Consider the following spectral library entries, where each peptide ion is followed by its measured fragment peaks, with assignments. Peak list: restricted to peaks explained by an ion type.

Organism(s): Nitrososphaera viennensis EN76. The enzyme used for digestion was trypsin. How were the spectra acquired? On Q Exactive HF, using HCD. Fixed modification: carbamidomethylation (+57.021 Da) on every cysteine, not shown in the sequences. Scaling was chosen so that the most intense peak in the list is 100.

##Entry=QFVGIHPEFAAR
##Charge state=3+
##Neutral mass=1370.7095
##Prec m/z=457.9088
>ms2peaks
120.0802 [19] <imm. F>;
129.1021 [4] <int(VG-CO)>;
157.0959 [3] <int(VG)>;
158.0925 [4] <y1-NH3>;
175.1182 [14] <y1>;
199.1078 [4] <int(PE-CO)>;
227.1019 [5] <int(PE)>;
235.1184 [5] <int(HP)>;
248.1385 [9] <a2>;
258.1230 [8] <b2-H2O>;
308.1709 [13] <int(GIH)>;
317.1927 [5] <y3>;
332.6826 [4] <b6-H2O²⁺>;
345.6799 [20] <y6²⁺>;
405.2047 [9] <y7-H2O²⁺>;
407.2382 [4] <int(VGIH)>;
414.2105 [30] <y7²⁺>;
451.9044 [26] <p-H2O³⁺>;
464.2604 [17] <y4>;
470.7535 [4] <y8²⁺>;
499.2619 [41] <y9²⁺>;
527.2952 [10] <b5-H2O>;
548.7972 [25] <y10²⁺>;
593.3016 [14] <y5>;
664.3530 [4] <b6-H2O>;
690.3541 [100] <y6>;
809.3993 [3] <y7-H2O>;
827.4109 [8] <y7>
END
How sure: very strong

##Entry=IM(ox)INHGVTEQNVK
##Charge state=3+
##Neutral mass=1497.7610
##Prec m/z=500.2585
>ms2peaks
129.1019 [22] <y1-H2O>;
130.0858 [33] <y1-NH3>;
147.1126 [37] <y1>;
246.1804 [27] <y2>;
261.1259 [37] <b2>;
313.1578 [34] <b5²⁺>;
341.6688 [29] <b6²⁺>;
360.2243 [16] <y3>;
478.9283 [24] <p-CH4SO³⁺>;
494.2516 [14] <p-H2O³⁺>;
497.2460 [25] <b9-H2O²⁺>;
506.2604 [39] <y9²⁺>;
554.7668 [18] <y10-NH3²⁺>;
563.2845 [40] <y10²⁺>;
611.3088 [16] <y11-NH3²⁺>;
617.3238 [17] <y5>;
619.8266 [46] <y11²⁺>;
661.3448 [38] <y12-CH4SO²⁺>;
668.3214 [51] <b12-NH3²⁺>;
693.3423 [100] <y12²⁺>;
718.3716 [63] <y6>;
874.4574 [57] <y8>
END
How sure: very strong

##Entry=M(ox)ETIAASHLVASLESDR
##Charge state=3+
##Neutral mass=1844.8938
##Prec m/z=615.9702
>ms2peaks
171.1124 [6] <int(VA)>;
175.1183 [30] <y1>;
213.0862 [15] <b2-CH4SO>;
225.0978 [8] <int(SH)>;
249.0894 [32] <a2>;
251.1495 [5] <int(HL)>;
259.0739 [20] <b2-H2O>;
277.0844 [45] <b2>;
284.1958 [5] <int(LVA)>;
314.1334 [6] <b3-CH4SO>;
360.1215 [10] <b3-H2O>;
367.1713 [8] <int(AASH)>;
377.1771 [13] <y3>;
378.1314 [18] <b3>;
420.1875 [11] <b8-H2O²⁺>;
429.1935 [17] <b8²⁺>;
473.2059 [5] <b4-H2O>;
485.7344 [10] <b9²⁺>;
506.2192 [15] <y4>;
563.7943 [13] <y10²⁺>;
594.6373 [23] <p-CH4SO³⁺>;
607.3091 [7] <y11²⁺>;
609.9680 [6] <p-H2O³⁺>;
610.2996 [11] <p-NH3³⁺>;
619.3030 [12] <y5>;
642.8291 [11] <y12²⁺>;
656.3235 [6] <b7-CH4SO>;
678.3471 [39] <y13²⁺>;
706.3344 [39] <y6>;
734.8889 [23] <y14²⁺>;
777.3707 [84] <y7>;
785.4125 [36] <y15²⁺>;
849.9352 [10] <y16²⁺>;
876.4397 [100] <y8>;
989.5229 [47] <y9>;
1126.5798 [9] <y10>;
1213.6122 [8] <y11>;
1355.6836 [6] <y13>
END
How sure: very strong

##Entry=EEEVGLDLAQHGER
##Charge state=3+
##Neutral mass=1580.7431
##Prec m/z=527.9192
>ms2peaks
175.1181 [46] <y1>;
231.0967 [25] <a2>;
241.0809 [44] <b2-H2O>;
259.0915 [14] <b2>;
286.1386 [27] <int(EVG)>;
349.1713 [11] <y6²⁺>;
361.1815 [17] <y3>;
370.1230 [26] <b3-H2O>;
405.7132 [18] <y7²⁺>;
463.2261 [32] <y8²⁺>;
498.2401 [28] <y4>;
519.7676 [14] <y9²⁺>;
548.2787 [100] <y10²⁺>;
597.8127 [23] <y11²⁺>;
626.2985 [25] <y5>;
653.3282 [10] <y12-H2O²⁺>;
662.3356 [8] <y12²⁺>;
697.3347 [46] <y6>;
810.4192 [17] <y7>;
925.4454 [32] <y8>;
1095.5531 [14] <y10>
END
How sure: very strong

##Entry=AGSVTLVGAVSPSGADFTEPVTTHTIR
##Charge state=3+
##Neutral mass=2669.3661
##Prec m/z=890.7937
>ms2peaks
175.1185 [29] <y1>;
216.0971 [23] <b3>;
228.1331 [38] <int(VGA)>;
297.1544 [21] <b4-H2O>;
315.1656 [17] <b4>;
398.2024 [15] <b5-H2O>;
428.1765 [16] <int(PSGAD)>;
511.2842 [30] <b6-H2O>;
529.2975 [15] <b6>;
610.3532 [23] <b7-H2O>;
864.9272 [65] <y16²⁺>;
908.4434 [59] <y17²⁺>;
924.5227 [100] <y8>;
957.9776 [32] <y18²⁺>;
1022.0068 [95] <y20²⁺>;
1053.5664 [31] <y9>;
1071.5471 [38] <y21²⁺>;
1154.6156 [28] <y10>;
1301.6796 [28] <y11>;
1416.6996 [31] <y12>;
1728.8507 [42] <y16>
END
How sure: very strong

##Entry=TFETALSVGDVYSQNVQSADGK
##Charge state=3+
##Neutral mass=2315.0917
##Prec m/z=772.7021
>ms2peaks
120.0806 [13] <imm. F>;
129.1019 [11] <y1-H2O>;
136.0753 [100] <imm. Y>;
147.1127 [7] <y1>;
186.1233 [10] <y2-H2O>;
187.1067 [15] <y2-NH3>;
204.1336 [36] <y2>;
216.0971 [15] <int(SQ)>;
221.1277 [88] <a2>;
243.1089 [6] <int(QN)>;
249.1226 [43] <b2>;
251.1024 [7] <int(YS)>;
272.1224 [14] <int(VGD)>;
277.1180 [7] <int(FE)>;
319.1601 [25] <y3>;
359.1559 [15] <int(SVGD)>;
378.1650 [24] <b3>;
390.1967 [16] <y4>;
461.2007 [8] <b4-H2O>;
477.2296 [49] <y5>;
479.2129 [8] <b4>;
532.2383 [22] <b5-H2O>;
550.2496 [20] <b5>;
587.2758 [10] <y6-H2O>;
588.2598 [21] <y6-NH3>;
598.7793 [7] <y11²⁺>;
605.2872 [38] <y6>;
645.3256 [16] <b6-H2O>;
663.3329 [21] <b6>;
704.3564 [29] <y7>;
732.3530 [16] <b7-H2O>;
750.3640 [13] <b7>;
818.3976 [49] <y8>;
831.4216 [14] <b8-H2O>;
929.4318 [12] <y9-NH3>;
946.4584 [19] <y9>;
1003.4704 [9] <b10-H2O>;
1016.4648 [12] <y10-NH3>;
1021.4862 [17] <b10>;
1033.4882 [69] <y10>;
1120.5500 [8] <b11>;
1179.5327 [10] <y11-NH3>;
1196.5491 [50] <y11>;
1295.6184 [10] <y12>;
1450.6396 [7] <y14-NH3>;
1467.6626 [10] <y14>
END
How sure: very strong